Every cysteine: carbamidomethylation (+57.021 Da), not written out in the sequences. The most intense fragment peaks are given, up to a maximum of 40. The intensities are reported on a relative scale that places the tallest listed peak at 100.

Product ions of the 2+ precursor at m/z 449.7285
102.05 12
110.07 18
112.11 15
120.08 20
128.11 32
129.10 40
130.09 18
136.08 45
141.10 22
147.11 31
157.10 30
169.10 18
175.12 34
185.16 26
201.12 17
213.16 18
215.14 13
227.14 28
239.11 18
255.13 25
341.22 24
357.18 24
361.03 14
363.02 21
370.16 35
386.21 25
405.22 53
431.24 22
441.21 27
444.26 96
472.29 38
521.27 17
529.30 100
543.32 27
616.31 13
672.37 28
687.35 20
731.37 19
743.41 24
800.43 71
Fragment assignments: 147.11 y1 +K | 529.30 y5 | 255.13 b2 +(+26.02)-LD | 370.16 b3 +D | 129.10 y1-H2O | 130.09 y1-NH3 | 112.11 a1 | 227.14 a2 | 441.21 p-NH3(2+)
Interpretation: (+26.02)-LDDPPSTK (35%)
Neutral mass: 897.442 Da

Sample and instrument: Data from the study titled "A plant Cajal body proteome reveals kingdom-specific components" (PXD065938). organism=Nicotiana benthamiana. Recorded for this sample: material: leaf nuclear fractions and isolated Cajal bodies; extract: fluorescence-activated sorted nuclei and particles, crosslink reversed; method: label-free, Orbitrap Exploris 480, top20 HCD; pooled peak list. Proteolysis was carried out with trypsin. Fragments with a clear isotope pattern were recalculated as singly charged ions.